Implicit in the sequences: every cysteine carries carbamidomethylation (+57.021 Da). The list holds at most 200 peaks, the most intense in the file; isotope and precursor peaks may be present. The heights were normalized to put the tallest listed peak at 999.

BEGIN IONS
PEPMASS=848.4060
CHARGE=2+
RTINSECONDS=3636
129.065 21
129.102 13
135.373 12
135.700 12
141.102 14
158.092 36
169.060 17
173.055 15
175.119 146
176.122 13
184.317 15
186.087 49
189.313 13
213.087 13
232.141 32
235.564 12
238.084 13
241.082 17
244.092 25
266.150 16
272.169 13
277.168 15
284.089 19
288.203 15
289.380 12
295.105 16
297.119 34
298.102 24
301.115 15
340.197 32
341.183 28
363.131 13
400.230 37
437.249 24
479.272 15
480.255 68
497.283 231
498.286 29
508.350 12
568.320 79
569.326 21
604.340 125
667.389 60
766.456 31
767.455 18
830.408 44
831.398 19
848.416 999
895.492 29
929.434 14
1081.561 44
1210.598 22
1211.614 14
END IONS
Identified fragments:
175.119	y1 +R
232.141	y2 +G
400.230	y4 +PA
497.283	y5 +P
568.320	y6 +A
667.389	y7 +V
766.456	y8 +V
895.492	y9 +E
1081.561	y11 +GE
1210.598	y12 +E
173.055	b2 +GD
301.115	b3 +Q
158.092	y1-NH3
480.255	y5-NH3
284.089	b3-NH3
129.065	internal AG
186.087	internal QG
244.092	internal DQ
266.150	internal APP
176.122	y1+i
498.286	y5+i
569.326	y6+i
767.455	y8+i
Sequences that fit:
- GDQGQEGEEVVAPPAGR	almost certain
PTMs: none; Theoretical neutral mass: 1694.7860 Da; Precursor mass error: +6.8 ppm; Intensity explained: 39%; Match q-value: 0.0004; From protein: Central pair complex 1 (CPC1, Q6J4H1); Organism: Chlamydomonas reinhardtii; Neutral mass: 1694.797 Da

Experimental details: The sample was prepared from Chlamydomonas reinhardtii. Experimental condition: strain: M32; genotype: wild type; material: isolated cilia. Proteins were digested with trypsin. Acquisition: HCD on Q Exactive HF.